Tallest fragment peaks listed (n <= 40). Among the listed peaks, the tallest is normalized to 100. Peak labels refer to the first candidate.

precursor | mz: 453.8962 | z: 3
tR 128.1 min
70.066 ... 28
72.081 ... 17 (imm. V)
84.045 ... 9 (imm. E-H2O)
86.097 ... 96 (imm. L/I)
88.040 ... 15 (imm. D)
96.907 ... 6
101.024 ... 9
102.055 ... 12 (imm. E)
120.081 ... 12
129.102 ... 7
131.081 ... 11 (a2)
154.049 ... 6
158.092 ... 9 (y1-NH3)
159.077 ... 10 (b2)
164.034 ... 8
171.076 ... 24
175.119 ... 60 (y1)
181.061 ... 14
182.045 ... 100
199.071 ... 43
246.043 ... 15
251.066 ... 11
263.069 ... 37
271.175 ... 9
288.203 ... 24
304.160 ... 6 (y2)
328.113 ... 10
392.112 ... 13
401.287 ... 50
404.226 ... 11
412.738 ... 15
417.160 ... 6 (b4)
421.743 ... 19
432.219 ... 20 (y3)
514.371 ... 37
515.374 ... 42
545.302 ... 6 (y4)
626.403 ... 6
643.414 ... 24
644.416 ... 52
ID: SAEEVIDALQER (0.99)
Modifications: none | Chemical formula: C56H94N16O23 | Monoisotopic mass: 1358.6678 Da | Matched intensity: 30% | Residues whose order the peaks leave open: S1-A2, V5-A8
Apparently also in the isolation window: DM(ox)EIILR, 2+, precursor 453.24. Ions: 263.069 -> b2, 288.203 -> y2, 392.112 -> b3, 401.287 -> y3, 514.371 -> y4, 643.414 -> y5

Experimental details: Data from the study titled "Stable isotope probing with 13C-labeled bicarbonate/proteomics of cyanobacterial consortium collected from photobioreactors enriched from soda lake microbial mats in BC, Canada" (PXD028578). Experimental condition: organism: cyanobacterial consortium (Candidatus Phormidium alkaliphilum with heterotrophic bacteria); material: cell pellet; treatment: 13C-bicarbonate (2% 13C); setting: stirred photobioreactor, 16:8 h light:dark. Enzyme: trypsin. Precursors were fragmented using HCD; instrument: Q Exactive.